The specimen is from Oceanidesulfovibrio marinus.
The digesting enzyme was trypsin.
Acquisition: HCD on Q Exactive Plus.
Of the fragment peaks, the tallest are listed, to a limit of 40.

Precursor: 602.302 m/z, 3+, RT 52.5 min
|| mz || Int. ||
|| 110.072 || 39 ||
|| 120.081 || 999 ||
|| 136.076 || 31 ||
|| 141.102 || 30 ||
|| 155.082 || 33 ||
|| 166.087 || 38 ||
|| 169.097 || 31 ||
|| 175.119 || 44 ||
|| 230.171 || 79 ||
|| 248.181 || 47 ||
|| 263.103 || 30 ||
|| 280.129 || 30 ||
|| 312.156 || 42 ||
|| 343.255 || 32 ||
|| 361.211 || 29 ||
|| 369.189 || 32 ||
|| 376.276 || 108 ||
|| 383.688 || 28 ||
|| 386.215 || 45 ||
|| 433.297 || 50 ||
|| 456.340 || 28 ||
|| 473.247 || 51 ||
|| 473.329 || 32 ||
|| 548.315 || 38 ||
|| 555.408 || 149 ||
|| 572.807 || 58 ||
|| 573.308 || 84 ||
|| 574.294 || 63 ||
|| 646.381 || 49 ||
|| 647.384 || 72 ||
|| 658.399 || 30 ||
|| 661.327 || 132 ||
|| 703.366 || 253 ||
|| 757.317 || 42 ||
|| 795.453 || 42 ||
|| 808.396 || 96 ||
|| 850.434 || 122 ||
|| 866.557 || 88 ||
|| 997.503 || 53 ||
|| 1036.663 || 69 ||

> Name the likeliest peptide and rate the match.
#1 [TMT6plex]-MLNDFFFSTSPNR 99%

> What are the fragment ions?
imm(F) 120.081
y1 175.119
intact tag 230.171
int(DF) 263.103
b1 361.211
y3-NH3 369.189
y3 386.215
y4 473.247
y5 574.294
y6 661.327
b4 703.366
y7 808.396
b5 850.434
b6 997.503

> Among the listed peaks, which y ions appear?
y1, y3, y4, y5, y6 and y7.

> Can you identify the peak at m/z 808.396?
m/z 808.396 = y7; the last 7 residues (FSTSPNR), charge 1+.